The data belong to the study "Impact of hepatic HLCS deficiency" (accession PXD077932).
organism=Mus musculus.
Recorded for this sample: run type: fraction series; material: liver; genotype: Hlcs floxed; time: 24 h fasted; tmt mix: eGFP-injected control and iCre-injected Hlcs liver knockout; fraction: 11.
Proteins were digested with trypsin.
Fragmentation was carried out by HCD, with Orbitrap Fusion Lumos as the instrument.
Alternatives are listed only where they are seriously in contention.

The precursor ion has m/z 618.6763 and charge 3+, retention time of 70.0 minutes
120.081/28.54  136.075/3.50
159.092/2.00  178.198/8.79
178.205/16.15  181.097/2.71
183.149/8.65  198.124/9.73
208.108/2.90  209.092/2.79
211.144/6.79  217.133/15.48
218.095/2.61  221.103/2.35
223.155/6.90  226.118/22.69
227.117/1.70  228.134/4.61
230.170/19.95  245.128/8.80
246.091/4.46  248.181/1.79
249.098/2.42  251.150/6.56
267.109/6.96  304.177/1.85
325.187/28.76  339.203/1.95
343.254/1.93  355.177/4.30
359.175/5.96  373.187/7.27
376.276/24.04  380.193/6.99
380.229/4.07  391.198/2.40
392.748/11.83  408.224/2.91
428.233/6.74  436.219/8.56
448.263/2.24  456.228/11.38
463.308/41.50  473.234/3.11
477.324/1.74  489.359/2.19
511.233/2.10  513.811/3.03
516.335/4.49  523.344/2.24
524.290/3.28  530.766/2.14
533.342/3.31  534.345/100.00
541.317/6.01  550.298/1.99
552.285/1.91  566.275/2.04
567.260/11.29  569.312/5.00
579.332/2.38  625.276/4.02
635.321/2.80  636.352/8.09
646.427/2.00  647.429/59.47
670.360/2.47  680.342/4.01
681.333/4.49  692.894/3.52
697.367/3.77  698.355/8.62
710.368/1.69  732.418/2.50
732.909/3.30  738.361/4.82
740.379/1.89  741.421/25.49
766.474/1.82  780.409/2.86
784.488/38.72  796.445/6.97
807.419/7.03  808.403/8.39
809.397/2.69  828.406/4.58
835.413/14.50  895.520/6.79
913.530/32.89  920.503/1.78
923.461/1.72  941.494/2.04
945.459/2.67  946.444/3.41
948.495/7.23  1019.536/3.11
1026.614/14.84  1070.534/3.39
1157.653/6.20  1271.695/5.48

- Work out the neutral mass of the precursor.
  Mass (neutral) 1853.007 Da, computed as (m/z − 1.00728) × 3.

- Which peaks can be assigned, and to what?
  376.28 -> y1; 463.31 -> y2; 534.35 -> y3; 647.43 -> y4; 784.49 -> y5; 392.75 -> y5^2+; 913.53 -> y6; 1026.61 -> y7; 513.81 -> y7^2+; 1157.65 -> y8; 579.33 -> y8^2+; 1271.70 -> y9; 636.35 -> y9^2+; 692.89 -> y10^2+; 741.42 -> y11^2+; 245.13 -> b2; 373.19 -> b3; 697.37 -> b6; 828.41 -> b7; 941.49 -> b8; 1070.53 -> b9; 223.16 -> y2-H2O^2+; 516.34 -> y3-H2O; 766.47 -> y5-H2O; 895.52 -> y6-H2O; 448.26 -> y6-H2O^2+; 732.42 -> y11-H2O^2+; 732.91 -> y11-NH3^2+; 796.45 -> y12-H2O^2+; 227.12 -> b2-H2O; 355.18 -> b3-H2O; 680.34 -> b6-NH3; 217.13 -> a2; 183.15 -> int. PL-CO; 198.12 -> int. PQ-CO; 211.14 -> int. PL; 218.10 -> int. NM-CO; 226.12 -> int. PQ; 228.13 -> int. LN; 246.09 -> int. NM; 249.10 -> int. EH-H2O; 251.15 -> int. HL; 267.11 -> int. EH; 325.19 -> int. PLN; 339.20 -> int. QPL; 359.18 -> int. LNM; 380.19 -> int. LEH; 456.23 -> int. PLNM; 511.23 -> int. MLEH; 550.30 -> int. PQPLN; 569.31 -> int. PLNML; 698.36 -> int. PLNMLE; 120.08 -> imm(F); 230.17 -> intact tag

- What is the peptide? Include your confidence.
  {"FPQPLNMLEHLASK[TMT6plex]": "99%"}

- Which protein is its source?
  Neutral alpha-glucosidase AB (Ganab, Q8BHN3), residues 446 to 459.

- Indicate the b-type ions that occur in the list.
  b2, b3, b6, b7, b8 and b9.

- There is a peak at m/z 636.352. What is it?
  It is y9^2+ at m/z 636.352: the last 9 residues (NMLEHLASK), charge 2+.

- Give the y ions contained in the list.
  y1, y2, y3, y4, y5, y6, y7, y8, y9, y10 and y11.